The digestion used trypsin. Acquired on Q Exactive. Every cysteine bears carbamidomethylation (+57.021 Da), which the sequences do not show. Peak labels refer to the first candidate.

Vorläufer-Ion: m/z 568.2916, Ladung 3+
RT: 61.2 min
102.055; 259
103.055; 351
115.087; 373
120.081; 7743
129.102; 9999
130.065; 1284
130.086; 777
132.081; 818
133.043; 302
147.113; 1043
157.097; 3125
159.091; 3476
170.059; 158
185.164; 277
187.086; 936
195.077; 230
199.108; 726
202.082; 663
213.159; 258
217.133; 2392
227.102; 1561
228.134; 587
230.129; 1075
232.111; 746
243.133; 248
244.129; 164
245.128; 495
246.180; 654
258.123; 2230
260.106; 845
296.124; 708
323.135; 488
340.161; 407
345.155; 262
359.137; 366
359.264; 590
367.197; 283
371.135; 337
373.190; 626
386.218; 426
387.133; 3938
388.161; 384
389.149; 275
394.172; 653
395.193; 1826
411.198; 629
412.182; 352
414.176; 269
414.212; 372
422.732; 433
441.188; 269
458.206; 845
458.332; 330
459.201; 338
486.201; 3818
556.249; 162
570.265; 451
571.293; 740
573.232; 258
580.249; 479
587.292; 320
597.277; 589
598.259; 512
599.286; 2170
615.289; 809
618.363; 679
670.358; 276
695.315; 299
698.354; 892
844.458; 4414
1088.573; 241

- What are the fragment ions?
  147.11 y1 +K | 246.18 y2 +V | 359.26 y3 +I | 458.33 y4 +V | 618.36 y5 +C | 844.46 y7 +PE | 422.73 y7 2+ | 1088.57 y9 +PF | 157.10 b2 +GV | 228.13 b3 +A | 414.21 b4 +W | 615.29 b6 +SN | 130.09 y1-NH3 | 597.28 b6-H2O | 598.26 b6-NH3 | 695.32 b7-NH3 | 129.10 a2 | 386.22 a4 | 587.29 a6 | 185.16 int. VI-CO | 199.11 int. PE-CO | 202.08 int. SN | 213.16 int. VI | 217.13 int. PF-CO | 227.10 int. PE | 230.13 int. AW-CO | 232.11 int. CV-CO | 245.13 int. PF | 258.12 int. AW | 260.11 int. CV | 345.16 int. AWS | 371.14 int. ECV-H2O | 373.19 int. CVI | 387.13 int. PEC | 388.16 int. WSN | 389.15 int. ECV | 459.20 int. AWSN | 486.20 int. PECV | 599.29 int. PECVI | 698.35 int. PECVIV | 102.06 imm. E | 120.08 imm. F | 133.04 imm. C(cam) | 159.09 imm. W

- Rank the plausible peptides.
  GVAWSNPFPECVIVK
Confidence: firm, 99%

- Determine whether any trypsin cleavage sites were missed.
  There are none.

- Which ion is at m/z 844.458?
  Assignment for m/z 844.458: y7, i.e. the last 7 residues (PECVIVK), charge 1+.